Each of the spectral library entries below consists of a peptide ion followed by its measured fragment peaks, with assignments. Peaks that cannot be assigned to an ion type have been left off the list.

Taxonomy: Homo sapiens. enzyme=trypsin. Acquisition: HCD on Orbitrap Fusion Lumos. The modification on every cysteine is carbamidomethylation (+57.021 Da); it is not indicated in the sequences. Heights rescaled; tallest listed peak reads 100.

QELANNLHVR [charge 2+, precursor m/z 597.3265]
110.072 [19] [immonium H],
175.120 [82] [y1],
230.115 [42] [a2],
240.099 [52] [b2-H2O],
241.081 [19] [b2-NH3],
258.110 [47] [b2],
274.189 [37] [y2],
353.182 [14] [b3-H2O],
354.167 [35] [b3-NH3],
371.196 [15] [b3],
411.249 [54] [y3],
524.333 [25] [y4],
588.322 [80] [parent-H2O 2+],
638.375 [35] [y5],
735.392 [15] [y6-NH3],
752.420 [77] [y6],
806.433 [14] [y7-NH3],
823.458 [100] [y7],
936.543 [98] [y8],
1065.588 [16] [y9]
Reliability: firm, 99%

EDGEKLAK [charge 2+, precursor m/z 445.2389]
129.103 [100] [y1-H2O],
130.087 [34] [y1-NH3],
147.114 [52] [y1],
217.083 [13] [a2],
218.151 [55] [y2],
227.067 [21] [b2-H2O],
245.078 [11] [b2],
314.197 [34] [y6-H2O 2+],
323.203 [14] [y6 2+],
380.717 [13] [y7 2+],
413.130 [9] [b4-H2O],
436.232 [38] [parent-H2O 2+],
459.333 [9] [y4],
627.387 [10] [y6-H2O],
645.398 [20] [y6],
760.425 [13] [y7]
Reliability: good, 95%

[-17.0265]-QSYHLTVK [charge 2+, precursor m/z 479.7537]
110.072 [100] [immonium H],
129.103 [75] [y1-H2O],
130.087 [68] [y1-NH3],
147.113 [62] [y1],
181.062 [30] [b2-H2O],
199.072 [28] [b2],
246.182 [26] [y2],
299.190 [12] [y5 2+],
347.231 [20] [y3],
460.316 [18] [y4]
Reliability: firm, 99%